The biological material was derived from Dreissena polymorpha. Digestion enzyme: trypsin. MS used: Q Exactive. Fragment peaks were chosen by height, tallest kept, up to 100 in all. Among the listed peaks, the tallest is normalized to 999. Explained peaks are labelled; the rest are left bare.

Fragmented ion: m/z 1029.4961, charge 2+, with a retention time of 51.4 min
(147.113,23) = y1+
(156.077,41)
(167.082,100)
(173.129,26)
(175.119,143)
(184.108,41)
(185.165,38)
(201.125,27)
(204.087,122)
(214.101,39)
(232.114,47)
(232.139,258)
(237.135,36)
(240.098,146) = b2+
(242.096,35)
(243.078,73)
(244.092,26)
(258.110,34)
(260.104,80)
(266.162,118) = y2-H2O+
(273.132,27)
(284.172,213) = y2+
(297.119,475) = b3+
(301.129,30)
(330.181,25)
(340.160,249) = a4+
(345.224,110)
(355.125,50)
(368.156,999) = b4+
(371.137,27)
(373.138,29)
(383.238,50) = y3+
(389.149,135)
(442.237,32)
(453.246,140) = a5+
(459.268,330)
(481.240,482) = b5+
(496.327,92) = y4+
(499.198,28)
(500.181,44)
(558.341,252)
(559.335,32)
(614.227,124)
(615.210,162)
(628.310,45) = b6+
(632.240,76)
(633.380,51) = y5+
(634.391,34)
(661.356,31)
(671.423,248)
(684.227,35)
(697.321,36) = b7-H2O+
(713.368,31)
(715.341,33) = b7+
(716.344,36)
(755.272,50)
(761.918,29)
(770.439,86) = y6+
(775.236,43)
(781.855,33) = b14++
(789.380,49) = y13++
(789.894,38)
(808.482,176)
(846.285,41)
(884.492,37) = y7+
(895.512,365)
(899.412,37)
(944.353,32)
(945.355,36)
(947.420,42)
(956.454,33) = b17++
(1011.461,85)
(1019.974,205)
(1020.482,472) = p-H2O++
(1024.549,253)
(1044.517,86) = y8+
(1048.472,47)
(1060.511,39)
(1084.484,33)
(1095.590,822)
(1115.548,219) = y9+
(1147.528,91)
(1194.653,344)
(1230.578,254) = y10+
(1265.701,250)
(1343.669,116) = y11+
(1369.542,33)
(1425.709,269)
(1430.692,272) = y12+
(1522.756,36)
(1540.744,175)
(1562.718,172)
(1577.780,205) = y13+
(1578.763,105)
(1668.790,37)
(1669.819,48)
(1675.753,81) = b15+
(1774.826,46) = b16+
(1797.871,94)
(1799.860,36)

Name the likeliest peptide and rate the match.
[-17.0265]-QQGALFSLDAC[+57.0215]NHHLVHK, strong
Probably co-isolated: QMEQDC[+57.0215]AVAESHLVNIGR/2 at m/z 1028.98, with 175.12 y1+ | 232.14 y2+ | 260.10 b2+ | 345.22 y3+ | 389.15 b3+ | 459.27 y4+ | 671.42 y6+ | 808.48 y7+ | 895.51 y8+ | 1024.55 y9+ | 1095.59 y10+ | 1194.65 y11+ | 1265.70 y12+ | 1540.74 y14+